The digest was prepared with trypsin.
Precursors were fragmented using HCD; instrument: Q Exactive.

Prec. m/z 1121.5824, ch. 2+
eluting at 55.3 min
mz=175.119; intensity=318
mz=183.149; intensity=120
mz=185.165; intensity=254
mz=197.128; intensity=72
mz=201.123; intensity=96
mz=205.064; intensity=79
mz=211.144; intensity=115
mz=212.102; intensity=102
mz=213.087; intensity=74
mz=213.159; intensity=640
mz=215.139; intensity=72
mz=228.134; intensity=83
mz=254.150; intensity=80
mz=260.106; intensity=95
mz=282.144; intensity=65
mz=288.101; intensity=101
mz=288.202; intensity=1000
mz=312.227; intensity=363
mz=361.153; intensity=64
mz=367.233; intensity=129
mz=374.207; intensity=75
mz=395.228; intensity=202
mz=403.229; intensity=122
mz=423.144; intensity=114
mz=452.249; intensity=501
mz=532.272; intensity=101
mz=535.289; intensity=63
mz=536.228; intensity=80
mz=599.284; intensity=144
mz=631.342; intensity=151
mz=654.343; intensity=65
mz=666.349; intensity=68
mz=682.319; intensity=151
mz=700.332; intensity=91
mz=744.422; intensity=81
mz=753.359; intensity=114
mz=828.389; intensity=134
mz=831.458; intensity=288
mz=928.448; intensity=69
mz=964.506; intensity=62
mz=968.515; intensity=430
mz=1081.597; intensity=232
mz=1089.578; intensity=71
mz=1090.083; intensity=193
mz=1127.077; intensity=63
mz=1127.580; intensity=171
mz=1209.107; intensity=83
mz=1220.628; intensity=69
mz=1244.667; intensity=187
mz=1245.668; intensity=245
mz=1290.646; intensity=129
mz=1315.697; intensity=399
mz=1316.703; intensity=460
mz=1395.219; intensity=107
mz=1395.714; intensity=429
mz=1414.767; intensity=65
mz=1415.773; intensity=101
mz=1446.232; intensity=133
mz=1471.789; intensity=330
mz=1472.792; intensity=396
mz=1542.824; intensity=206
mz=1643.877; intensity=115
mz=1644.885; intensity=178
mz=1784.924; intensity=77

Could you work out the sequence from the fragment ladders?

Precursor m/z 1121.5824, charge 2+, neutral mass 2241.150 Da.

The y ladder begins at 19.018 (water plus a proton) and is read from the C-terminus:
y1 175.119: +156.101 = R
y2 288.202: +113.083 = L/I
y3 403.229: +115.027 = D
y4 532.272: +129.043 = E
y5 631.342: +99.070 = V
y6 744.422: +113.080 = L/I
y7 831.458: +87.036 = S
y8 968.515: +137.057 = H
y9 1081.597: +113.082 = L/I
y10 1244.667: +163.070 = Y
y11 1315.697: +71.030 = A
y12 1414.767: +99.070 = V
y13 1471.789: +57.022 = G
y14 1542.824: +71.035 = A
y15 1643.877: +101.053 = T
Difference between MH+ and the last y ion: 598.28 = a gap, left open

With a proton (1.007) as the starting point, the b ladder from the N-terminus reads:
b(n) 282.144: +281.137 = a gap, left open
b(n) 395.228: +113.084 = L/I
b(n) 452.249: +57.021 = G
b(n) 599.284: +147.035 = M(+15.99)
b(n) 700.332: +101.048 = T
b(n) 828.389: +128.057 = a gap that could be Q, or A + G

The steps fix {281.137}LGM[+15.9949]TAGVAYLHSLVEDLR, where a mass stands for residues that they leave open. L = Leu or Ile.

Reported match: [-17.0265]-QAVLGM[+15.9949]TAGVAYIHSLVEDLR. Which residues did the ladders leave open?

[-17.0265]-QAV weighs 281.138, for the gap of 281.137.
The whole peptide comes to 2241.146 Da, against 2241.150 measured.

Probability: 0.99
Fragment matches:
ion	m/z
y1+	175.12
y2+	288.20
y3+	403.23
y4+	532.27
y5+	631.34
y6+	744.42
y7+	831.46
y8+	968.52
y9+	1081.60
y10+	1244.67
y11+	1315.70
y12+	1414.77
y13+	1471.79
y14+	1542.82
y15+	1643.88
b3+	282.14
b4+	395.23
b5+	452.25
b6+	599.28
b7+	700.33
b9+	828.39
b6-CH4SO+	535.29
b7-H2O+	682.32
b8-H2O+	753.36
a3+	254.15
a4+	367.23
parent-CH4SO++	1089.58
internal VL-CO	185.17
internal SL	201.12
internal GM[+15.9949]	205.06
internal VL	213.16
internal AGV	228.13
y10+ isotope	1245.67
y11+ isotope	1316.70
y12+ isotope	1415.77
y13+ isotope	1472.79
y15+ isotope	1644.89